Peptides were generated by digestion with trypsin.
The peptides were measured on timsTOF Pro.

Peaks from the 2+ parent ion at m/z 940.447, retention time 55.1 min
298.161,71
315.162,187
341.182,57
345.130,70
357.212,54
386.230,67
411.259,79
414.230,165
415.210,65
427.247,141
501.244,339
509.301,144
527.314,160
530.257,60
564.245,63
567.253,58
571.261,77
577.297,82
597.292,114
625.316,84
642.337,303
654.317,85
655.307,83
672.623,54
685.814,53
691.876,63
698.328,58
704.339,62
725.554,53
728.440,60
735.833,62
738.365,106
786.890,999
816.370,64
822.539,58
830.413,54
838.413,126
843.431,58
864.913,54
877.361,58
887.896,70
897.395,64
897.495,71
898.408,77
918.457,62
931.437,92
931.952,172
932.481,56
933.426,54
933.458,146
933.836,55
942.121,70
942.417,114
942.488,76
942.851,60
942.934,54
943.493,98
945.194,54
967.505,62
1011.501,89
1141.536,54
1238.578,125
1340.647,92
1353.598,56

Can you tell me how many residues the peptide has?
17 amino acid residues.

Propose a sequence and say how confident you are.
QSVVLDPMLQDGTFSSR
Confidence: 90%

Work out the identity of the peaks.
315.16 = b3, 414.23 = b4, 427.25 = int. VVLD, 509.30 = b5-18, 527.31 = b5, 571.26 = y10^2, 597.29 = y5, 625.32 = b6-17, 642.34 = b6, 654.32 = y6, 897.40 = y8, 931.44 = parent-18^2, 931.95 = parent-17^2, 1238.58 = y11, 1353.60 = y12

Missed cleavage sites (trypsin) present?
The peptide contains none.

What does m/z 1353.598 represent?
You are looking at y12 at m/z 1353.598, which corresponds to the last 12 residues (DPMLQDGTFSSR), charge 1+.